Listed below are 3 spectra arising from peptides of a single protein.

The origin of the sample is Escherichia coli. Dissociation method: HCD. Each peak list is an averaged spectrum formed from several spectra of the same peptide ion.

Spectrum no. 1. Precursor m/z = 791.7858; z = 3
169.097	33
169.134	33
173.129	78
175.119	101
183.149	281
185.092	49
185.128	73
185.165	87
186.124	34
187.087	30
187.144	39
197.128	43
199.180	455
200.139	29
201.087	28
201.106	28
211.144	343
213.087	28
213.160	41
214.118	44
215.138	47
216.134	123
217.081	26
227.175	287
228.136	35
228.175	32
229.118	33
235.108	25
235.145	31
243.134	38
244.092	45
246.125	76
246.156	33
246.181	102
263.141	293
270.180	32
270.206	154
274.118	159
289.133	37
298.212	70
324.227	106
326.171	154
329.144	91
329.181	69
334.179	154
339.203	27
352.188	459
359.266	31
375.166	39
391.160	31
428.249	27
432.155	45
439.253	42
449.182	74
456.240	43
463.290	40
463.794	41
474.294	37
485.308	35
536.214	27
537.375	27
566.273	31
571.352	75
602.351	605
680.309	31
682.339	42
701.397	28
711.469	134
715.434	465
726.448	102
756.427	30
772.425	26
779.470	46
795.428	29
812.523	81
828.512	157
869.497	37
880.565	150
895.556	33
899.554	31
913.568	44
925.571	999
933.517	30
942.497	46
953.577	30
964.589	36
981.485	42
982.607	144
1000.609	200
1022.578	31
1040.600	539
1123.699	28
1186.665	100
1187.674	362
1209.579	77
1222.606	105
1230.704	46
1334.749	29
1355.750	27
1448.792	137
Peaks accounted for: 246.181 is y2, 359.266 is y3, 474.294 is y4, 602.351 is y6, 715.434 is y7, 828.512 is y8, 925.571 is y9, 463.290 is y9++, 1040.600 is y10, 1187.674 is y11, 227.175 is b2, 711.469 is b7, 812.523 is b8, 913.568 is b9, 1000.609 is b10, 1448.792 is b13, 228.175 is y2-H2O, 1022.578 is y10-H2O, 1355.750 is y12-H2O, 537.375 is b5-H2O, 895.556 is b9-H2O, 199.180 is a2, 183.149 is PL-CO internal, 185.092 is DP-CO internal, 185.165 is IV-CO internal, 211.144 is PL internal, 213.087 is DP internal, 213.160 is IV internal, 216.134 is SK internal, 229.118 is DI internal, 244.092 is GAD internal, 246.125 is SW-CO internal, 270.180 is LGV internal, 274.118 is SW internal, 324.227 is PLI internal, 326.171 is DPL internal, 375.166 is TSW internal, 439.253 is DPLI internal, 449.182 is WFD internal, 536.214 is SWFD internal, 463.794 is y9++ isotope
Match: ILSKLGVTTSWFDPLIGADIVK, firm

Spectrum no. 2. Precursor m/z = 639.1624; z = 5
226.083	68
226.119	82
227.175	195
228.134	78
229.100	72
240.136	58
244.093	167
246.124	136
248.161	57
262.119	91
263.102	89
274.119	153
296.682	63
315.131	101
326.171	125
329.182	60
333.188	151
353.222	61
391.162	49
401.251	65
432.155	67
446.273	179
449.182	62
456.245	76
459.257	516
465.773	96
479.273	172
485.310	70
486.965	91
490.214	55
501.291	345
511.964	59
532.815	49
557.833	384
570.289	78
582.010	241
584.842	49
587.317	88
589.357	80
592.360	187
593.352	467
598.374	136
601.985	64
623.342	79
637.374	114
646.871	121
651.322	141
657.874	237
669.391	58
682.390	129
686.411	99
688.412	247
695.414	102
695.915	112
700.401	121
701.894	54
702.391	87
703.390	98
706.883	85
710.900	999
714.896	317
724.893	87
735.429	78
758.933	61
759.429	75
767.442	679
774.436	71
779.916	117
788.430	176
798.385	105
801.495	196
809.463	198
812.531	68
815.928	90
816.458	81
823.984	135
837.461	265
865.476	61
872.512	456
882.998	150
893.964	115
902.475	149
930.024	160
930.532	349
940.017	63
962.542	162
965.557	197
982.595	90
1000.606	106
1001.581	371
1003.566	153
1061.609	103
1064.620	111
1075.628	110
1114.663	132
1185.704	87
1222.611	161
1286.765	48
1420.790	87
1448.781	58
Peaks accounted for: 248.161 is y2, 459.257 is y4, 587.317 is y5, 700.401 is y6, 837.461 is y7, 965.557 is y8, 1064.620 is y9, 532.815 is y9++, 589.357 is y10++, 646.871 is y11++, 682.390 is y12++, 1420.790 is y13, 710.900 is y13++, 767.442 is y14++, 511.964 is y14+++, 823.984 is y15++, 872.512 is y16++, 582.010 is y16+++, 930.024 is y17++, 1003.566 is y18++, 227.175 is b2, 812.531 is b8, 1000.606 is b10, 1448.781 is b13, 724.893 is b13++, 570.289 is y5-NH3, 701.894 is y13-H2O++, 702.391 is y13-NH3++, 758.933 is y14-NH3++, 982.595 is b10-H2O, 584.842 is b11-H2O++, 244.093 is GAD internal, 326.171 is DPL internal, 449.182 is WFD internal, 759.429 is y14-NH3++ isotope, 930.532 is y17++ isotope
Match: ILSKLGVTTSWFDPLIGADIVKHLQPNTK, firm

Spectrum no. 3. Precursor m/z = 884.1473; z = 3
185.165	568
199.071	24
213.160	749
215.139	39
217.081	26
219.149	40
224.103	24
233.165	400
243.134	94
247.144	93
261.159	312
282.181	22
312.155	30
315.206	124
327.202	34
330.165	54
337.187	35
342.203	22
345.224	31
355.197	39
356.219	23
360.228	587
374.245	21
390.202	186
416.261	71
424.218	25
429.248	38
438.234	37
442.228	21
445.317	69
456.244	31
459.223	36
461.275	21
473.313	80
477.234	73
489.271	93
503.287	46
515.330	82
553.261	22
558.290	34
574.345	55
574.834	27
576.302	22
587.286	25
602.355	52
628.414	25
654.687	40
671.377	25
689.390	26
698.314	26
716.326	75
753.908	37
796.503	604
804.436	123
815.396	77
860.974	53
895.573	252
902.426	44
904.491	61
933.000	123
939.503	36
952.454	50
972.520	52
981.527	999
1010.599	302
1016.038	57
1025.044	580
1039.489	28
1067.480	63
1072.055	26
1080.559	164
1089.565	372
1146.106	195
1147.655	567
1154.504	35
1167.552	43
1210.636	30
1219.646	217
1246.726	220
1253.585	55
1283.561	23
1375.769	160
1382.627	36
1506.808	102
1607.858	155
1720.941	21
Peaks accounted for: 345.224 is y3, 416.261 is y4, 515.330 is y5, 628.414 is y6, 796.503 is y8, 895.573 is y9, 1010.599 is y10, 1147.655 is y11, 1246.726 is y12, 1375.769 is y13, 1506.808 is y14, 753.908 is y14++, 1607.858 is y15, 804.436 is y15++, 1720.941 is y16, 860.974 is y16++, 904.491 is y17++, 933.000 is y18++, 981.527 is y19++, 1025.044 is y20++, 1089.565 is y21++, 1146.106 is y22++, 1219.646 is y23++, 213.160 is b2, 360.228 is b3, 473.313 is b4, 602.355 is b5, 689.390 is b6, 972.520 is y19-H2O++, 1016.038 is y20-H2O++, 1080.559 is y21-H2O++, 1210.636 is y23-H2O++, 671.377 is b6-H2O, 185.165 is a2, 445.317 is a4, 199.071 is ES-H2O internal, 215.139 is IT internal, 217.081 is ES internal, 219.149 is VF-CO internal, 233.165 is FL-CO internal, 243.134 is LE internal, 247.144 is VF internal, 261.159 is FL internal, 282.181 is PAI internal, 312.155 is DVP internal, 330.165 is LES internal, 355.197 is PGSI internal, 390.202 is FLE internal, 456.244 is PGSIT internal, 477.234 is FLES internal, 489.271 is VFLE internal, 587.286 is PGSITM internal
Match: IVFLESPGSITMEVHDVPAIVAAVR, firm

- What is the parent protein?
  Cystathionine beta-lyase MetC (metC, P06721).

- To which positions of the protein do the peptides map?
  ILSKLGVTTSWFDPLIGADIVK (121-142), ILSKLGVTTSWFDPLIGADIVKHLQPNTK (121-149), IVFLESPGSITMEVHDVPAIVAAVR (150-174).

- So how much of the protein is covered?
  The peptides include 54 of the 395 residues of the protein (14%).